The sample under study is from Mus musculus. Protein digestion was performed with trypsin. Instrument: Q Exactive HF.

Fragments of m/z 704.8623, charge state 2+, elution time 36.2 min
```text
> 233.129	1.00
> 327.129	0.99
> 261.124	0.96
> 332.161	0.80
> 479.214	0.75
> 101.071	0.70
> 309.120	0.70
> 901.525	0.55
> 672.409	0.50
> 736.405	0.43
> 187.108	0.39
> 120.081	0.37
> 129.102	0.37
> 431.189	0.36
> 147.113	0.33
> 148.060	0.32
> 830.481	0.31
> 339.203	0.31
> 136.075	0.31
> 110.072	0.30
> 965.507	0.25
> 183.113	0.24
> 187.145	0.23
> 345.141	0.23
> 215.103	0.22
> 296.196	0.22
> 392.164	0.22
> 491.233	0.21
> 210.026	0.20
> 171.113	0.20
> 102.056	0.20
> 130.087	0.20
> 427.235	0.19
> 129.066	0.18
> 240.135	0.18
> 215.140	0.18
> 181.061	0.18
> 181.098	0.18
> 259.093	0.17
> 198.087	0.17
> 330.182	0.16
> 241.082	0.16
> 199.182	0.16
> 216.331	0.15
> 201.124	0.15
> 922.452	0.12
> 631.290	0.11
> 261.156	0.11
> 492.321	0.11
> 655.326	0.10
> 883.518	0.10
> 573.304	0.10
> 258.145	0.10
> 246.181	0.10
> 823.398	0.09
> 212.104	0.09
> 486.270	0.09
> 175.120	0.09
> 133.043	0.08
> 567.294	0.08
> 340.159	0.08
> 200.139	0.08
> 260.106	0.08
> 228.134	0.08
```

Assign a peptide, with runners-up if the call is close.
* ESQVAGTPM[Oxidation]FVVK: confident

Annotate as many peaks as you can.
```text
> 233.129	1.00 unknown
> 327.129	0.99 b3-H2O
> 261.124	0.96 unknown
> 332.161	0.80 unknown
> 479.214	0.75 unknown
> 101.071	0.70 immonium Q
> 309.120	0.70 unknown
> 901.525	0.55 unknown
> 672.409	0.50 y6-CH4SO
> 736.405	0.43 y6
> 187.108	0.39 unknown
> 120.081	0.37 immonium F
> 129.102	0.37 y1-H2O
> 431.189	0.36 unknown
> 147.113	0.33 y1
> 148.060	0.32 unknown
> 830.481	0.31 y8-CH4SO
> 339.203	0.31 unknown
> 136.075	0.31 unknown
> 110.072	0.30 unknown
> 965.507	0.25 y9
> 183.113	0.24 unknown
> 187.145	0.23 unknown
> 345.141	0.23 b3
> 215.103	0.22 unknown
> 296.196	0.22 unknown
> 392.164	0.22 unknown
> 491.233	0.21 unknown
> 210.026	0.20 unknown
> 171.113	0.20 unknown
> 102.056	0.20 a1
> 130.087	0.20 y1-NH3
> 427.235	0.19 unknown
> 129.066	0.18 unknown
> 240.135	0.18 unknown
> 215.140	0.18 unknown
> 181.061	0.18 unknown
> 181.098	0.18 unknown
> 259.093	0.17 unknown
> 198.087	0.17 unknown
> 330.182	0.16 unknown
> 241.082	0.16 unknown
> 199.182	0.16 unknown
> 216.331	0.15 unknown
> 201.124	0.15 unknown
> 922.452	0.12 unknown
> 631.290	0.11 unknown
> 261.156	0.11 unknown
> 492.321	0.11 y4
> 655.326	0.10 unknown
> 883.518	0.10 unknown
> 573.304	0.10 unknown
> 258.145	0.10 unknown
> 246.181	0.10 y2
> 823.398	0.09 unknown
> 212.104	0.09 unknown
> 486.270	0.09 unknown
> 175.120	0.09 unknown
> 133.043	0.08 unknown
> 567.294	0.08 unknown
> 340.159	0.08 unknown
> 200.139	0.08 unknown
> 260.106	0.08 unknown
> 228.134	0.08 unknown
```

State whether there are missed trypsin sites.
Missed sites: 0.